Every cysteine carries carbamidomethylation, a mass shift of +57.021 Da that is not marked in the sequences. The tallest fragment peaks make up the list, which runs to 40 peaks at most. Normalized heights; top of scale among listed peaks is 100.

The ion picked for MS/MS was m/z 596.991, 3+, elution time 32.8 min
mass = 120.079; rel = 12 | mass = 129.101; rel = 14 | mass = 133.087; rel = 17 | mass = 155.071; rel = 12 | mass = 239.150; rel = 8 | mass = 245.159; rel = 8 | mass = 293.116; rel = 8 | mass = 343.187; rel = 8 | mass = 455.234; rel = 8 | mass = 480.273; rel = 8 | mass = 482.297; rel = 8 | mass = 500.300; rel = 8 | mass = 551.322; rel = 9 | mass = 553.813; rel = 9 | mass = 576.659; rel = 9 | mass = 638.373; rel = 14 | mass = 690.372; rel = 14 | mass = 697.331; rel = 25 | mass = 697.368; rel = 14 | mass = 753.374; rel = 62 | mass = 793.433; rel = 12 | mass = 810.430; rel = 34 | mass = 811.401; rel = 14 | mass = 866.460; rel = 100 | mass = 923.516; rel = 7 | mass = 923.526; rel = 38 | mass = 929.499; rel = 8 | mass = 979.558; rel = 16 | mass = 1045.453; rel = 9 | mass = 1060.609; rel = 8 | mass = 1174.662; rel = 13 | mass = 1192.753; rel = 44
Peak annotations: [(866.460, "y8"), (753.374, "y7"), (810.430, "b7"), (979.558, "y9"), (638.373, "y6"), (129.101, "y1-18"), (697.368, "b6"), (793.433, "b7-17"), (551.322, "y5"), (480.273, "y4"), (923.516, "b8")]
Candidate sequences:
  DLKPENLLIDSAGYLK: fairly confident, 90%
Chemical formula: C81H133N19O26; Backbone bonds with an ion: 7 of 15; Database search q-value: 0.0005; Measured neutral mass: 1787.951 Da; Order not fixed by the main ion series: D1-N6, G13-K16

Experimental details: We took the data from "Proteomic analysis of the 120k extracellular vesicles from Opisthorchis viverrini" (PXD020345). This one is from Opisthorchis viverrini. Protein digestion was performed with trypsin. Measurements were performed with TripleTOF 6600 as the instrument.